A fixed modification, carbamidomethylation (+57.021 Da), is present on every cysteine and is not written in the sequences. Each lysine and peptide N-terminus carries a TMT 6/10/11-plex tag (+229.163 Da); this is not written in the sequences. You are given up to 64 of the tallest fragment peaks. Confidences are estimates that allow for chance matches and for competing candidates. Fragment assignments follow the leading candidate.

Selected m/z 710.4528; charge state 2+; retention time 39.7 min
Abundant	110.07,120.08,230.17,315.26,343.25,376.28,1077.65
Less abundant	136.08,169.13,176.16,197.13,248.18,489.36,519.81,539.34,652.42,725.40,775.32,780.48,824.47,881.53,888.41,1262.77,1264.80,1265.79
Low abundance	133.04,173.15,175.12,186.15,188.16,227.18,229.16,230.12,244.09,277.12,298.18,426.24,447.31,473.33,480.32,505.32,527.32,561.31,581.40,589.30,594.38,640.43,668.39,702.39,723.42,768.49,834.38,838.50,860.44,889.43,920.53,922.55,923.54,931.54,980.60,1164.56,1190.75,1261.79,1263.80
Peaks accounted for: 136.08 [immonium Y], 169.13 [int PV-CO], 197.13 [int PV], 230.12 [int TQ], 230.17 [whole tag], 298.18 [int PVT], 315.26 [a1], 343.25 [b1], 376.28 [y1], 489.36 [y2], 589.30 [int PVTQY], 652.42 [y3], 768.49 [b5], 780.48 [y4], 881.53 [y5], 931.54 [b6], 980.60 [y6], 1077.65 [y7]
Leading candidate: IPVTQYLK (prob. 99%)
Modified residues: only the fixed ones | Elemental formula: C62[13C]8H116N12[15N]2O16 | Theoretical neutral mass: 1418.8903 Da | Mass error: +0.5 ppm | Backbone bonds with an ion: 7 of 7 | Protein match: Afamin (AFM, P43652) | Position in protein: 207-214 | Specificity: one end was not made by the enzyme | Order taken from the database: none

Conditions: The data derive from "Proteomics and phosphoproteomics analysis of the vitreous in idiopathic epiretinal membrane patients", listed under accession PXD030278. Sampled organism(s): Homo sapiens. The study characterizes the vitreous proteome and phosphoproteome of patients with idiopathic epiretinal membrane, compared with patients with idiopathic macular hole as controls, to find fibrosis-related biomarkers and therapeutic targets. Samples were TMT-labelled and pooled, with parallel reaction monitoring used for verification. Experimental condition: material: vitreous humor. Protein digestion was performed with trypsin. Recorded with HCD fragmentation (instrument: Orbitrap Exploris 480).